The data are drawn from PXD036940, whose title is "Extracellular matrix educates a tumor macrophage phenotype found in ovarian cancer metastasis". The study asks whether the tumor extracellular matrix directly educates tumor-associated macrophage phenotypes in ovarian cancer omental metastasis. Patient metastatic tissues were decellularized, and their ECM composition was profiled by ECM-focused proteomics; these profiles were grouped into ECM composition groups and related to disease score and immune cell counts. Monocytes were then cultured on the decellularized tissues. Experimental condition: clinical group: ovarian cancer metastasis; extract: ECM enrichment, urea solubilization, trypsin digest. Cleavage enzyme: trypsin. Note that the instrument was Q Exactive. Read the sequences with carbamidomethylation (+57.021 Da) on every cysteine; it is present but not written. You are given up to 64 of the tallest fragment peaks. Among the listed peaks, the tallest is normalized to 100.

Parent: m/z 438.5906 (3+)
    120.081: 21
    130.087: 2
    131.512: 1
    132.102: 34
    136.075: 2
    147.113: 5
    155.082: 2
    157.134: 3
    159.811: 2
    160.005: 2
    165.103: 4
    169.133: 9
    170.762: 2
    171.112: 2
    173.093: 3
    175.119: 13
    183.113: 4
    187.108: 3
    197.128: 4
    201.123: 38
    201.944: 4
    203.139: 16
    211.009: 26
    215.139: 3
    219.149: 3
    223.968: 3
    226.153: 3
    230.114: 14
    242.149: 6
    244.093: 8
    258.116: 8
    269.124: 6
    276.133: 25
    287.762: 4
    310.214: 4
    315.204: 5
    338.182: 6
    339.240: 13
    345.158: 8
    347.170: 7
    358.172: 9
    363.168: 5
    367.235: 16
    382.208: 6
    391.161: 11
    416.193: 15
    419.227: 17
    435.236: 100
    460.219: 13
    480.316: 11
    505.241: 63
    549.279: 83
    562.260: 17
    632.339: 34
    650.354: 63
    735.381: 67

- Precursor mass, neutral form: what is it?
  With 1.00728 as the proton mass, (m/z − 1.00728) × 3 = 1312.750 Da.

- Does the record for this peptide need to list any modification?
  No, none to report.

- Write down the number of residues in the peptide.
  Peptide length = 12 residues.

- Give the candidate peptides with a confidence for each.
  IGPVLVSVNPYR, confident, 99%

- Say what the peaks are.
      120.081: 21 ?
    130.087: 2 ?
    131.512: 1 ?
    132.102: 34 ?
    136.075: 2 Y immonium
    147.113: 5 ?
    155.082: 2 ?
    157.134: 3 ?
    159.811: 2 ?
    160.005: 2 ?
    165.103: 4 ?
    169.133: 9 ?
    170.762: 2 ?
    171.112: 2 b2
    173.093: 3 ?
    175.119: 13 y1
    183.113: 4 ?
    187.108: 3 ?
    197.128: 4 ?
    201.123: 38 ?
    201.944: 4 ?
    203.139: 16 ?
    211.009: 26 ?
    215.139: 3 ?
    219.149: 3 ?
    223.968: 3 ?
    226.153: 3 ?
    230.114: 14 ?
    242.149: 6 ?
    244.093: 8 ?
    258.116: 8 ?
    269.124: 6 ?
    276.133: 25 ?
    287.762: 4 ?
    310.214: 4 internal PVL
    315.204: 5 ?
    338.182: 6 y2
    339.240: 13 a4
    345.158: 8 ?
    347.170: 7 ?
    358.172: 9 ?
    363.168: 5 ?
    367.235: 16 b4
    382.208: 6 ?
    391.161: 11 ?
    416.193: 15 ?
    419.227: 17 ?
    435.236: 100 y3
    460.219: 13 ?
    480.316: 11 b5
    505.241: 63 ?
    549.279: 83 y4
    562.260: 17 ?
    632.339: 34 ?
    650.354: 63 ?
    735.381: 67 y6

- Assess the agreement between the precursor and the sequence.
  Compared with the calculated m/z (438.5907), the error amounts to -0.3 ppm.

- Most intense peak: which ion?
  m/z 435.236 = y3; the last 3 residues (PYR), charge 1+.

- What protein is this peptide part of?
  Unconventional myosin-Ic (MYO1C, O00159), residues 80 to 91.

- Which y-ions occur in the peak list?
  y1, y2, y3, y4 and y6.